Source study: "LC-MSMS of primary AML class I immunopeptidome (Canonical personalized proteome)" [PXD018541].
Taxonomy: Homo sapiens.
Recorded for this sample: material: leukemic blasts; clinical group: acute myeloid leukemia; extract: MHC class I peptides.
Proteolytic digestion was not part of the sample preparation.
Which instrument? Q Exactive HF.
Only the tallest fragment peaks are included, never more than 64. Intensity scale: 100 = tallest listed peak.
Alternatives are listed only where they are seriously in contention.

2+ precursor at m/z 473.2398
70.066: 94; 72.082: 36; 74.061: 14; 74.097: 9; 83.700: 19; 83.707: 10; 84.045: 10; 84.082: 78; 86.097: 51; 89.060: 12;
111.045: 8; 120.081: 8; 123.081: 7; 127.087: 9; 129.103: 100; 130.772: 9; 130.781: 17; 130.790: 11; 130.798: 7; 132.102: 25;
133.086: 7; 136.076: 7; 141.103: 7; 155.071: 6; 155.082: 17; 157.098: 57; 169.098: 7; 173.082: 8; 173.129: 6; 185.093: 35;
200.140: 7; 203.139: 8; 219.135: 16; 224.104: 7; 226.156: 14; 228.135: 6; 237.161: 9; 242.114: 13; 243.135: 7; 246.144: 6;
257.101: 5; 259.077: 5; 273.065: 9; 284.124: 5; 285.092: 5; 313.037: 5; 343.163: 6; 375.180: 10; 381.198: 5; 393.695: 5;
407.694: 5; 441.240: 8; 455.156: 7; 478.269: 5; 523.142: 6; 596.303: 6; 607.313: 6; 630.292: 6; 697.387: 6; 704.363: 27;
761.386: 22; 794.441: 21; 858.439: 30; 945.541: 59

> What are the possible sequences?
SPGPEKM[+15.9949]AL
Confidence in the match: 99%

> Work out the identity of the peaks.
70.066: imm(P), 84.082: imm(K-NH3), 157.098: a2, 86.097: imm(L/I), 185.093: b2, 858.439: y8, 704.363: y6, 132.102: y1, 761.386: y7, 794.441: y8-CH4SO, 242.114: b3, 84.045: imm(E-H2O), 441.240: prec-CH4SO++, 203.139: y2, 224.104: b3-H2O, 596.303: b6, 697.387: y7-CH4SO, 607.313: y5, 407.694: b8++, 478.269: y4, 284.124: internal-GPE, 381.198: y7++

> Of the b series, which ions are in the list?
b2, b3, b6 and b8.

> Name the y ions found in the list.
y1, y2, y4, y5, y6, y7 and y8.

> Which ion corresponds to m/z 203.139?
You are looking at y2 at m/z 203.139, which corresponds to the last 2 residues (AL), charge 1+.

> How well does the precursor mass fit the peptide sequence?
Theory gives m/z 473.2391; the error is then +1.4 ppm.